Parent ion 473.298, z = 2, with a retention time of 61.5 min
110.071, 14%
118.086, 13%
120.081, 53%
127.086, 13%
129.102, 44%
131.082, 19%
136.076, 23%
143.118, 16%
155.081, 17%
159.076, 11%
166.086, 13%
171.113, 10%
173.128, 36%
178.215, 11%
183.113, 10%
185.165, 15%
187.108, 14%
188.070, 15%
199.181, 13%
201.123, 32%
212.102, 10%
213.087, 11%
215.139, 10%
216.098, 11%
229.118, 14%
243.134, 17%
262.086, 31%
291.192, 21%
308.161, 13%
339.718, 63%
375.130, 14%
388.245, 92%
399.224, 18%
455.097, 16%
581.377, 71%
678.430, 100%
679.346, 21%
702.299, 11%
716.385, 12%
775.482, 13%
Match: LGPPPPLRV
Estimated probability: 98%
PTMs: none | Calculated monoisotopic mass: 944.5807 Da | Bond coverage: 4 of 8 | Protein match: Splicing factor 3B subunit 2 (SF3B2, Q13435) | Location: 127-135 | Protein's organism: Homo sapiens
Fragment annotation:
118.086	y(1)
127.086	int(GP-CO)
143.118	a(2)
155.081	int(GP)
171.113	b(2)
291.192	y(5)++
339.718	y(6)++
388.245	y(7)++
581.377	y(5)
678.430	y(6)
775.482	y(7)

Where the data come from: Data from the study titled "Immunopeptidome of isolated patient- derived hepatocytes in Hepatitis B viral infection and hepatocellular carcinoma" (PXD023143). The sample is from Homo sapiens. Sample conditions: extract: HLA-I bound peptides (immunoprecipitation). Keep in mind that nobody digested this sample with a protease before measuring it. How were the spectra acquired? On Orbitrap Fusion Lumos, using HCD.